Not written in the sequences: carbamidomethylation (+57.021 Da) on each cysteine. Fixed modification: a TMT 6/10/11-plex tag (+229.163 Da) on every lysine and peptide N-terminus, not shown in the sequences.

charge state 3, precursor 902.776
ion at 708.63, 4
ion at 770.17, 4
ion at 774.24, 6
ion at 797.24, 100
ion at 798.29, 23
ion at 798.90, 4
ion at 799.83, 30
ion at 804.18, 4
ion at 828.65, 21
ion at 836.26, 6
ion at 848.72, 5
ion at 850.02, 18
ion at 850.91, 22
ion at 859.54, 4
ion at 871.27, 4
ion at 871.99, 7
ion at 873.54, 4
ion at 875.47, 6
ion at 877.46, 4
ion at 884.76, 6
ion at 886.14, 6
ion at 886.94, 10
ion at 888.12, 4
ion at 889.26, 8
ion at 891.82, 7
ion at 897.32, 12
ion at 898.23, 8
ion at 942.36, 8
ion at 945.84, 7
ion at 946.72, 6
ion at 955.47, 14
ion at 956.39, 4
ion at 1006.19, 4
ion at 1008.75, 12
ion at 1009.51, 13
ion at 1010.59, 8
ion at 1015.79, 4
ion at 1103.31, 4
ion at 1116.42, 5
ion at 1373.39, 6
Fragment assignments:
y_7	1008.75
b_5	774.24
b_10	1373.39
b_12²⁺ +SH	799.83
b_13²⁺ +T	850.02
Plausible peptides:
#1 GWGEDEPDEESHTPLPPPMK	90%
Modifications: only the fixed ones
Theoretical neutral mass: 2705.3049 Da
Intensity explained: 17%
Precursor neutral mass: 2705.306 Da
Order not shown by the fragments: G1-D5, E6-E10, S11-H12, P14-K20

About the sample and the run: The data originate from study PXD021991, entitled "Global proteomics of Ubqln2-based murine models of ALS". The study's record names Homo sapiens and Mus musculus. enzyme=trypsin. Fragmentation | CID. The fragment scans are low resolution (about ±0.5 m/z).